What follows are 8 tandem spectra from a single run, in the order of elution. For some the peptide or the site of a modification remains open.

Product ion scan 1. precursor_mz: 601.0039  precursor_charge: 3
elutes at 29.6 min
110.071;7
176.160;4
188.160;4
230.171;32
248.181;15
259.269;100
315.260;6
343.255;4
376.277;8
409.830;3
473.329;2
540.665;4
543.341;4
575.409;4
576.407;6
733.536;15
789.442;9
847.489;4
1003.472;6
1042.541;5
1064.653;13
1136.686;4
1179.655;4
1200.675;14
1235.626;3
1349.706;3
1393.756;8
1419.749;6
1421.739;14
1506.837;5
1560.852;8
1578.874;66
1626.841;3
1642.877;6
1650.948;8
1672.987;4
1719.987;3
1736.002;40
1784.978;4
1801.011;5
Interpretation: [TMT6plex]-LTSM[Oxidation]C[Carbamidomethyl]NDK[TMT6plex]K[TMT6plex] at M+1
Match confidence: 45%
Competing matches: other - 55%
Observed mass: 1799.990 Da (M+1 peak)
Labelled peaks:
- 230.171: tag ion
- 315.260: a1
- 343.255: b1
- 376.277: y1
- 733.536: y2
- 1003.472: b7-CH4SO
- 1393.756: y8-CH4SO

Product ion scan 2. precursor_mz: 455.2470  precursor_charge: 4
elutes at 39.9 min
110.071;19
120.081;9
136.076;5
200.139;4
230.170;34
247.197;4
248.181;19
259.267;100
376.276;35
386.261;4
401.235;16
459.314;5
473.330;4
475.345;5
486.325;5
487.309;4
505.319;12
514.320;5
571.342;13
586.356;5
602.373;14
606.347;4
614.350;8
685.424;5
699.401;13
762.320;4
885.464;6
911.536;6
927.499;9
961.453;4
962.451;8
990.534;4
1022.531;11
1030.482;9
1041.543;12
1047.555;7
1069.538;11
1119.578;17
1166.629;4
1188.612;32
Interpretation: no confident match
Observed mass: 1816.959 Da

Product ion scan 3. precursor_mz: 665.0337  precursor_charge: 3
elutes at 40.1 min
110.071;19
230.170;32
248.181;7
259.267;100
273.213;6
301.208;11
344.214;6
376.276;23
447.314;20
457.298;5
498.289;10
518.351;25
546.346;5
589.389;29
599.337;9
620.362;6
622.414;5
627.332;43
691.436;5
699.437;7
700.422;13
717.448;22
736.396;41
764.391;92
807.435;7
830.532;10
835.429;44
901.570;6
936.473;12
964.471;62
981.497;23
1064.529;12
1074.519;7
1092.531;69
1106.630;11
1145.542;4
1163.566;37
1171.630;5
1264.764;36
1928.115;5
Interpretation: [TMT6plex]-AS[Dehydrated]QEHAEQAIQAAAK[TMT6plex]
Match confidence: 75%
Competing matches: [TMT6plex]-ASQE[Dehydrated]HAEQAIQAAAK[TMT6plex] - 15%
Positional isomers that this scan does not fully resolve.
Protein: 1-pyrroline-5-carboxylate dehydrogenase 2 (putC, P94391) | Observed mass: 1992.079 Da
Labelled peaks (top candidate):
- 110.071: immonium H
- 230.170: tag ion
- 273.213: a1
- 301.208: b1
- 376.276: y1
- 447.314: y2
- 498.289: b3
- 518.351: y3
- 589.389: y4
- 599.337: a4
- 627.332: b4
- 700.422: y5-NH3
- 717.448: y5
- 736.396: a5
- 764.391: b5
- 807.435: a6
- 830.532: y6
- 835.429: b6
- 901.570: y7
- 936.473: a7
- 964.471: b7
- 1064.529: a8
- 1074.519: b8-H2O
- 1092.531: b8
- 1163.566: b9

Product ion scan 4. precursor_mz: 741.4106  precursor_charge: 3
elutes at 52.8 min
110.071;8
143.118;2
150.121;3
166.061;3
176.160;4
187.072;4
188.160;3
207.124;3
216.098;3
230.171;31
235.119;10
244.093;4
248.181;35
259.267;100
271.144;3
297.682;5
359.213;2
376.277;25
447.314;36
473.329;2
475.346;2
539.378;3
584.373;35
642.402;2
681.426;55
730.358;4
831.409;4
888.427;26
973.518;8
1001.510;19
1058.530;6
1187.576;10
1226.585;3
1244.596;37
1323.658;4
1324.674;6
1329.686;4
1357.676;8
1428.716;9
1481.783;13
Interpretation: [TMT6plex]-ESQSST[Dehydrated]GIGEGIAIPHAK[TMT6plex]
Match confidence: 20%
Competing matches: [TMT6plex]-ESQSS[Dehydrated]TGIGEGIAIPHAK[TMT6plex] - 20%; [TMT6plex]-ES[Dehydrated]QSSTGIGEGIAIPHAK[TMT6plex] - 20%; [TMT6plex]-ESQS[Dehydrated]STGIGEGIAIPHAK[TMT6plex] - 20%
Positional isomers that this scan does not fully resolve.
Protein: PTS system fructose-specific EIIABC component (fruA, P71012) | Observed mass: 2221.210 Da
Labelled peaks (top candidate):
- 110.071: immonium H
- 187.072: internal GE
- 207.124: internal PH-CO
- 216.098: internal SQ
- 230.171: tag ion
- 235.119: internal PH
- 244.093: internal GEG
- 359.213: b1
- 376.277: y1
- 447.314: y2
- 584.373: y3
- 681.426: y4
- 730.358: b5-H2O
- 831.409: b6
- 888.427: b7
- 973.518: a8
- 1001.510: b8
- 1058.530: b9
- 1187.576: b10
- 1226.585: b11-H2O
- 1244.596: b11
- 1329.686: a12
- 1357.676: b12
- 1428.716: b13

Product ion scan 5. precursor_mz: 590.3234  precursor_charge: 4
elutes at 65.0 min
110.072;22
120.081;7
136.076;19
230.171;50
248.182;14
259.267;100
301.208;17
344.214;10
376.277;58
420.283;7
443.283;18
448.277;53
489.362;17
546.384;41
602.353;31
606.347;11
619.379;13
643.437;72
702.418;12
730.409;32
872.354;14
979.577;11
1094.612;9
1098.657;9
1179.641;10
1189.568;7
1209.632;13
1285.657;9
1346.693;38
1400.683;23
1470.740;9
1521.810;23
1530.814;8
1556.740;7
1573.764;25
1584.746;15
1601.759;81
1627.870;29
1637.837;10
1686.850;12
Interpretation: unassigned
Observed mass: 2357.264 Da

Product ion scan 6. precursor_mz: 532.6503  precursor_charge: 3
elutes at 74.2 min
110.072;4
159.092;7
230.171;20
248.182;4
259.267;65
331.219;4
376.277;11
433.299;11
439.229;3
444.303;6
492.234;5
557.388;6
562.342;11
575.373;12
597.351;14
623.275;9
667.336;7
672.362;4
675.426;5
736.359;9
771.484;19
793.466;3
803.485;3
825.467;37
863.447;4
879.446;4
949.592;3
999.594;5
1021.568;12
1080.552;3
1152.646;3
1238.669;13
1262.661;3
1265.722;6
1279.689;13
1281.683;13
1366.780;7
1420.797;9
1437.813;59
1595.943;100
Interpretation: [TMT6plex]-TLLVDLDGAAK[TMT6plex] plus a sodium ion in place of a proton (+21.982 Da), site not determined
Match confidence: 90%
Protein: Uncharacterized sugar epimerase YhfK (yhfK, O07609) | Observed mass: 1594.929 Da
Labelled peaks:
- 230.171: tag ion
- 331.219: b1
- 376.277: y1
- 444.303: b2
- 557.388: b3
- 575.373: y4
- 771.484: b5
- 825.467: y6
- 1021.568: b7
- 1152.646: y9
- 1265.722: y10
- 1595.943: precursor

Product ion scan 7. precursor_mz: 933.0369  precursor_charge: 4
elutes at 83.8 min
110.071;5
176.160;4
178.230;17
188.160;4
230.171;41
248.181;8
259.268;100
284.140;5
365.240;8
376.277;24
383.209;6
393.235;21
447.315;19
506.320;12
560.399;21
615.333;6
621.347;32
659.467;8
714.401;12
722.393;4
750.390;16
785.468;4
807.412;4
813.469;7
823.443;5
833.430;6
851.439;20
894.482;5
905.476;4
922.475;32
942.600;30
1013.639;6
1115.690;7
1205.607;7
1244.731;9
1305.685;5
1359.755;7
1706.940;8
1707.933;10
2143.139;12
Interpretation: [TMT6plex]-AGGEAIVVQ[Deamidated]GDVTK[TMT6plex]EEDVK[TMT6plex]NIVQTAIK[TMT6plex]
Match confidence: 20%
Competing matches: [TMT6plex]-AGGEAIVVQGDVTK[TMT6plex]EEDVK[TMT6plex]NIVQTAIK[TMT6plex] at M+1 - 20%; [TMT6plex]-AGGEAIVVQGDVTK[TMT6plex]EEDVK[TMT6plex]N[Deamidated]IVQTAIK[TMT6plex] - 10%; other - 50%
The extra dalton could be deamidation or an isotope peak.
Observed mass: 3728.118 Da
Labelled peaks (top candidate):
- 230.171: tag ion
- 376.277: y1
- 560.399: y3
- 615.333: b5
- 1115.690: y8

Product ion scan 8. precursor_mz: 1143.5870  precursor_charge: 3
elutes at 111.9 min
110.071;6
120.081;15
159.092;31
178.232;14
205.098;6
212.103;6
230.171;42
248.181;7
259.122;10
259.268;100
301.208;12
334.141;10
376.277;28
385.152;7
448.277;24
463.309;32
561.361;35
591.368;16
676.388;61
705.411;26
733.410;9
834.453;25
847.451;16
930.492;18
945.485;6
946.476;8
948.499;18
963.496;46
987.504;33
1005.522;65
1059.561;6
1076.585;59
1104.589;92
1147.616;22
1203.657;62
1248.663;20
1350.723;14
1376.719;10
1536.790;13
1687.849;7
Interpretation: [TMT6plex]-AFIN[Deamidated]GNTGVVFGEWSEIQTAIEENQSK[TMT6plex] at M+1
Match confidence: 90%
Bond coverage: 22 of 26 | Protein: 2,3,4,5-tetrahydropyridine-2,6-dicarboxylate N-acetyltransferase (dapH, O34981) | Observed mass: 3427.739 Da (M+1 peak)
Labelled peaks:
- 120.081: immonium F
- 159.092: immonium W
- 205.098: internal FG
- 230.171: tag ion
- 301.208: b1
- 334.141: internal FGE
- 376.277: y1
- 448.277: b2
- 463.309: y2
- 561.361: b3
- 591.368: y3
- 676.388: b4
- 705.411: y4
- 733.410: b5
- 834.453: y5
- 847.451: b6
- 930.492: b7-H2O
- 945.485: y6-H2O
- 948.499: b7
- 963.496: y6
- 987.504: b8-H2O
- 1005.522: b8
- 1059.561: y7-NH3
- 1076.585: y7
- 1104.589: b9
- 1147.616: y8
- 1203.657: b10
- 1248.663: y9
- 1350.723: b11
- 1376.719: y10
- 1536.790: b13

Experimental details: organism=Bacillus subtilis PY79. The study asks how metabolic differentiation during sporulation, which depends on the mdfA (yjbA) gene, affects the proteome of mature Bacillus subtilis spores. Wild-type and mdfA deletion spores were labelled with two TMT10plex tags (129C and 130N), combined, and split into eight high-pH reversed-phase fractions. The sample: strain: PY79; material: mature spores; extract: high pH reversed-phase peptide fraction; fraction: 5. Peptides were generated by digestion with trypsin. Mass spectrometer: Orbitrap Fusion.